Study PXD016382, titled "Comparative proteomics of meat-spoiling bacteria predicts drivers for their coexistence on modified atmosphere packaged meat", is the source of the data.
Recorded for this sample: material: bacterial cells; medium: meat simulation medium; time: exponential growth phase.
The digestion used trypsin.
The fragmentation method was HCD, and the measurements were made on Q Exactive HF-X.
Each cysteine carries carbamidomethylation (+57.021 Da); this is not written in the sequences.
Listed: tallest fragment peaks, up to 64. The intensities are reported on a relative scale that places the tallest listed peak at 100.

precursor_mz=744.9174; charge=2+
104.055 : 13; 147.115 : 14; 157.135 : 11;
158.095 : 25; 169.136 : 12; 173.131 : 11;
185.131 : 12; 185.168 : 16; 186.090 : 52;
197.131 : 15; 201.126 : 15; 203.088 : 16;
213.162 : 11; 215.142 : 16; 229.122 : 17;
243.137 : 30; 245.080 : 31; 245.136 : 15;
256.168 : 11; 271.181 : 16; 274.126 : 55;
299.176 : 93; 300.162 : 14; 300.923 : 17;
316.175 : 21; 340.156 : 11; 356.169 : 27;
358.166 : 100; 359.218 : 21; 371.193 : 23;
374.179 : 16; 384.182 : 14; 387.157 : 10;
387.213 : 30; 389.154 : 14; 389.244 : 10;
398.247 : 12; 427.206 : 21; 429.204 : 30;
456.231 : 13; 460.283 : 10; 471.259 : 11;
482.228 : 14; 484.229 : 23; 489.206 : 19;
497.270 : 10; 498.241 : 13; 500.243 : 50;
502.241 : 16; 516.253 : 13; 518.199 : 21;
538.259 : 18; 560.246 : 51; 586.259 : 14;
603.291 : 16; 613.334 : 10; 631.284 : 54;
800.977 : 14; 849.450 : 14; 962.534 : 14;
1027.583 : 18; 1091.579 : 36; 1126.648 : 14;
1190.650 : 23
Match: NALVEIEM(ox)IAEIK, 99%
Error: +19.9 ppm
Backbone bonds with an ion: 8 of 12
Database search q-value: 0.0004
Neutral mass: 1487.820 Da
Order not shown by the fragments: N1-A2, E7-I9, E11-I12
What each peak is:
immonium M 104.055
y1 147.115
a2 158.095
b2 186.090
a3 271.181
b3 299.176
y3 389.244
b4 398.247
y4 460.283
y7 849.450
y8 962.534
y9-CH4SO 1027.583
y9 1091.579
y10-CH4SO 1126.648
y10 1190.650